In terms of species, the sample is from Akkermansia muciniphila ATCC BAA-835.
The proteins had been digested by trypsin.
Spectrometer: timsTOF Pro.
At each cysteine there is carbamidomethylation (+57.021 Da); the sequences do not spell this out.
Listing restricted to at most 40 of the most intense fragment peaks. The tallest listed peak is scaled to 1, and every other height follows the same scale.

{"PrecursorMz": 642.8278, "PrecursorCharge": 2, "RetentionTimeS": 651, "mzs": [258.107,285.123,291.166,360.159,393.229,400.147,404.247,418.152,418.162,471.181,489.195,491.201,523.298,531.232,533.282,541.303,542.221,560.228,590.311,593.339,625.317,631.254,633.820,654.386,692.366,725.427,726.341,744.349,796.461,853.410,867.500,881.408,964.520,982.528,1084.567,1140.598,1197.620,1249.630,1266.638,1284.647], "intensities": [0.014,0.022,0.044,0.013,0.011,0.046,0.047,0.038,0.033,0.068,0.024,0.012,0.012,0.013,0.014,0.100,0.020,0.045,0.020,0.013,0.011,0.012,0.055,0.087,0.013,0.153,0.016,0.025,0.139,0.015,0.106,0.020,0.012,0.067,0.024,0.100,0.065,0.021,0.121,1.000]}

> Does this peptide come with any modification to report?
No.

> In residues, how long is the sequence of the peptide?
It has 14 residues.

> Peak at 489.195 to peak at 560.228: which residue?
gap=71.033; residue=alanine (A); residue mass=71.037

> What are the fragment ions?
258.107 internal-DAA; 285.123 b4-H2O; 291.166 y3; 400.147 b5-H2O; 404.247 y4; 418.152 b5; 471.181 b6-H2O; 489.195 b6; 523.298 y5-H2O; 533.282 y11-H2O 2+; 541.303 y5; 542.221 b7-H2O; 560.228 b7; 590.311 y13-H2O 2+; 633.820 p-H2O 2+; 654.386 y6; 725.427 y7; 726.341 b9-H2O; 744.349 b9; 796.461 y8; 853.410 a10; 867.500 y9; 881.408 b10; 964.520 y10-H2O; 982.528 y10; 1140.598 y12; 1197.620 y13; 1284.647 p

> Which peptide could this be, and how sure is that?
SGGTDAAALHLSGK
Certainty: 99%